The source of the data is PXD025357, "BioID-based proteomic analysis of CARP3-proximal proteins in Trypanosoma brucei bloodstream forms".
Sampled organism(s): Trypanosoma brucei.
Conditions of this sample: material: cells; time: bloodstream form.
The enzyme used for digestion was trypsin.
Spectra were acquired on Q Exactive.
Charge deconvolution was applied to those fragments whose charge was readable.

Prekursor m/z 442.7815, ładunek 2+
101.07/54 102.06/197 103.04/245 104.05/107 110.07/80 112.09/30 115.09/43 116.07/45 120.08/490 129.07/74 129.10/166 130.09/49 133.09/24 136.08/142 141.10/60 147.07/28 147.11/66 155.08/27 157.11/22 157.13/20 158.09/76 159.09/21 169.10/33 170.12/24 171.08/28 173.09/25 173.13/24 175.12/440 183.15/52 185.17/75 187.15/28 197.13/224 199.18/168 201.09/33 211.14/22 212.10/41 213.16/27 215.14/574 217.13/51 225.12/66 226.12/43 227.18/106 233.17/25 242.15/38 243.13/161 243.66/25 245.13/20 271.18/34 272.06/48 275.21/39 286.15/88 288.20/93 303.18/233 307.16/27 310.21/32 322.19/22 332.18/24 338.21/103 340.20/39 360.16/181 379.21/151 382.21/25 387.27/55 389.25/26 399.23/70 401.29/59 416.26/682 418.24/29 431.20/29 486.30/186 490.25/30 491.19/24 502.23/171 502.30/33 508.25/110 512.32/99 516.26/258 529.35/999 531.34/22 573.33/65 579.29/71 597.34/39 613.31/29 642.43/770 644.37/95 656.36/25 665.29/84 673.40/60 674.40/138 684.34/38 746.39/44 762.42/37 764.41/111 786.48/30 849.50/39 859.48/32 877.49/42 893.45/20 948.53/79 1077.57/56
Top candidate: EIILLQR
Estimated probability: 50%
Close rivals: ELLILQR (prob. 50%)
Leucine and isoleucine cannot be told apart here.
Measured neutral mass: 883.548 Da
Assignments under the best match:
101.07 → imm Q
102.06 → a_1
112.09 → imm R-NH3
157.11 → y_1-H2O
158.09 → y_1-NH3
175.12 → y_1
199.18 → II-CO internal
215.14 → a_2
225.12 → b_2-H2O
227.18 → II internal
242.15 → LQ internal
243.13 → b_2
286.15 → y_2-NH3
303.18 → y_2
338.21 → b_3-H2O
399.23 → y_3-NH3
416.26 → y_3
512.32 → y_4-NH3
529.35 → y_4
642.43 → y_5